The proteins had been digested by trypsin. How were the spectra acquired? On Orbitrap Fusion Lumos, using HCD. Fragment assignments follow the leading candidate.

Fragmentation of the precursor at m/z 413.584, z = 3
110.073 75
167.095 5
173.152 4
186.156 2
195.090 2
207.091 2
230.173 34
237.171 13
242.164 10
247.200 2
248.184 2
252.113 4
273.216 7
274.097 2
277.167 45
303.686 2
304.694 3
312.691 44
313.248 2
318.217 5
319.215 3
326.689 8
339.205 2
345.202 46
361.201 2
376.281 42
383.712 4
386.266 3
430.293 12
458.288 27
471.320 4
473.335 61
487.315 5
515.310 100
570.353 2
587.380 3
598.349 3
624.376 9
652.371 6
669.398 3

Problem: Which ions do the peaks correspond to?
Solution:
- y1, 376.281
- y2, 473.335
- y2(2+), 237.171
- y3, 587.380
- b1, 345.202
- b2, 458.288
- b3, 515.310
- b4, 652.371
- b4(2+), 326.689
- b5(2+), 383.712
- y3-NH3, 570.353
- a2, 430.293
- a3, 487.315
- a4, 624.376
- internal-GH-CO, 167.095
- internal-GH, 195.090
- internal-HN, 252.113
- imm H, 110.073
- intact tag, 230.173

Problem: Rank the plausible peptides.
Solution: [TMT6plex]-DLGHNPK[TMT6plex] - firm